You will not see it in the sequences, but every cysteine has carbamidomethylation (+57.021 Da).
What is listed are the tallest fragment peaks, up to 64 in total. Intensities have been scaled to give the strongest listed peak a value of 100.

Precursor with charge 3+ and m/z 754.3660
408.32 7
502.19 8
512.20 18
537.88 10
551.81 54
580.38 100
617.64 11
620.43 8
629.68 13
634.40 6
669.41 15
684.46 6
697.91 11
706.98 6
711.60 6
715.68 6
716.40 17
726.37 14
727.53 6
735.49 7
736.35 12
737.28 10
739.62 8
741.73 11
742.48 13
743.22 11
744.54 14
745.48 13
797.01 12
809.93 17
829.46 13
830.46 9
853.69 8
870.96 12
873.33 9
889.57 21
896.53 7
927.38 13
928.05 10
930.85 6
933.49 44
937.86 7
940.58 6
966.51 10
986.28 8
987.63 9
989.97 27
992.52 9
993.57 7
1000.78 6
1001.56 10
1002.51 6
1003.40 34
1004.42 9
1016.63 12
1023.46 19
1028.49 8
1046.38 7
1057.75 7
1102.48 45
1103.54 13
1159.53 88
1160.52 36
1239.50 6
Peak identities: y3 +FNK (408.32); y5 +YL (684.46); y9 (1159.53); y9 2+ (580.38); y10 2+ +V (629.68); y13 2+ +GYN (797.01); y14 2+ +I (853.69); y16 2+ +YY (1016.63); b5 (669.41); b6 +G (726.37); b8 +YN (1003.40); b9 +V (1102.48); b9 2+ (551.81); b14 2+ (870.96); b15 2+ +L (927.38); b12-H2O 2+ (716.40); b6 13C (727.53); b8 13C (1004.42); b9 13C (1103.54); y9 13C (1160.52)
ID: TQYYIGYNVPSYQYLFNK [almost certain]
Mass error: -3.5 ppm
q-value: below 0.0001
Precursor neutral mass: 2260.076 Da
Order not fixed by the main ion series: T1-Q2, Y7-N8, P10-Q13, F16-K18

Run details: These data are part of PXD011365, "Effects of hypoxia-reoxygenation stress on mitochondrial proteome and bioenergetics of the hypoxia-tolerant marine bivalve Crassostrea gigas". The biological source of the sample is Magallana gigas. Sample conditions: material: gill mitochondria; extract: phosphoprotein-enriched mitochondrial proteins. Proteins were proteolysed with trypsin. Fragment tolerance: 0.5 m/z.